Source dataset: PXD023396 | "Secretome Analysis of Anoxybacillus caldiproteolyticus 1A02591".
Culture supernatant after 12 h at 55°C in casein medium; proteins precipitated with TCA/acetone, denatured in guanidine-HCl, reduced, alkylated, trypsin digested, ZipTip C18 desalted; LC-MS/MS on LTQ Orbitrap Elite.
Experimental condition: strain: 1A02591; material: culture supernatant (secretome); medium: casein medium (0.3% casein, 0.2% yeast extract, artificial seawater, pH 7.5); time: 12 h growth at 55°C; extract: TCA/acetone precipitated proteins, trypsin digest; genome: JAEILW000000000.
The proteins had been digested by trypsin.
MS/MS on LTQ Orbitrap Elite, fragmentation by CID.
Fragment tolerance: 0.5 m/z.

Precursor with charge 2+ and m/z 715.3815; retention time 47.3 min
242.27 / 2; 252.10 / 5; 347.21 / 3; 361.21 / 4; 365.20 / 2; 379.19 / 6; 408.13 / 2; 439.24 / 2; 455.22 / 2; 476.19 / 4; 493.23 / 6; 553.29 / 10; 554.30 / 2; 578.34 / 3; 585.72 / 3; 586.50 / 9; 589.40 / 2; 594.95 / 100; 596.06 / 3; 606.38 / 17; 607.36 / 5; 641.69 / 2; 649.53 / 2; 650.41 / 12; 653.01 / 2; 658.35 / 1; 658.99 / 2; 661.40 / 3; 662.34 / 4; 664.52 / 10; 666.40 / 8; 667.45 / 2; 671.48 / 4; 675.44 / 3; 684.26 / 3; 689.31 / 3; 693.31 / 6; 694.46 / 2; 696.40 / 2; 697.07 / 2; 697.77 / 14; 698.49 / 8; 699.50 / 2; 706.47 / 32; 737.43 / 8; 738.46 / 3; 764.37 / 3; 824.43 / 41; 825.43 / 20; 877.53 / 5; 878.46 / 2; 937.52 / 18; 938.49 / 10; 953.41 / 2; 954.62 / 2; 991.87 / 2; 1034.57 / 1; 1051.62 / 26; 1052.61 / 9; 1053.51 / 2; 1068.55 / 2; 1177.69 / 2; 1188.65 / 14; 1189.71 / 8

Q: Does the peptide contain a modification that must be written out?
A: No.

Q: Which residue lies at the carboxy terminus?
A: Arginine (R)

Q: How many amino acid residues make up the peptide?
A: 12 amino acid residues.

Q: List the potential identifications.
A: IQHNISALNTYR
Chance of being right: 99%
Runners-up: nothing close

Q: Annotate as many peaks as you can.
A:
594.95	y10++
824.43	y7
706.47	precursor-H2O++
1051.62	y9
825.43	y7 M+1
937.52	y8
606.38	b5
1188.65	y10
938.49	y8 M+1
553.29	y4
1052.61	y9 M+1
737.43	y6
666.40	y5
1189.71	y10 M+1
693.31	b6
379.19	b3
493.23	b4
607.36	b5 M+1
877.53	b8
476.19	b4-NH3
361.21	b3-H2O
675.44	b6-H2O
764.37	b7
738.46	y6 M+1
578.34	a5
439.24	y3
667.45	y5 M+1
554.30	y4 M+1
694.46	b6 M+1
878.46	b8 M+1

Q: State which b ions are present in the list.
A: b3, b4, b5, b6, b7 and b8.